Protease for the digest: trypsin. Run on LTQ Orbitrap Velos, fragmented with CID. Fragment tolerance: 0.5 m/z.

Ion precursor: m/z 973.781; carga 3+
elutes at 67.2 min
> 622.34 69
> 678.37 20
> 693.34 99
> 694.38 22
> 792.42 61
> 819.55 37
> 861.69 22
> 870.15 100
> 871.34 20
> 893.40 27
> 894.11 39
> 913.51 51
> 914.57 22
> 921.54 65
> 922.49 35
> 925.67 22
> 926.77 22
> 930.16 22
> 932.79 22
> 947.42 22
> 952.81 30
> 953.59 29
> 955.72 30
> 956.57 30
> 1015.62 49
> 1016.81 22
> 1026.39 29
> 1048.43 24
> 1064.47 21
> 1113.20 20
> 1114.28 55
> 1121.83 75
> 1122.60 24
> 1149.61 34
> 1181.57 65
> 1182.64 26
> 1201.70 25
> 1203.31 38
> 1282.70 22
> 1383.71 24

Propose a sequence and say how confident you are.
ASENLYFQDITTGSENDIEVATQM(+15.99)AR 0.99

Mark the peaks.
y16 2+: 870.15
y6: 693.34
y20 2+: 1121.83
y5: 622.34
b10: 1181.57
y8: 921.54
y7: 792.42
b20 2+: 1114.28
y21 2+: 1203.31
y15 2+: 819.55
y8 M+1: 922.49
y10: 1149.61
b10 M+1: 1182.64
y19 2+: 1048.43
b12: 1383.71
y6 M+1: 694.38
y17 2+: 926.77
b11: 1282.70
b19 2+: 1064.47
b6: 678.37

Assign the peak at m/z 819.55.
The peak at m/z 819.55 is the ion y15 2+, which here means the last 15 residues (TGSENDIEVATQMAR), charge 2+.

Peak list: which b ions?
b6, b10, b11, b12, b19 and b20.

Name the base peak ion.
m/z 870.15, ion y16 2+, the last 16 residues (TTGSENDIEVATQMAR), charge 2+.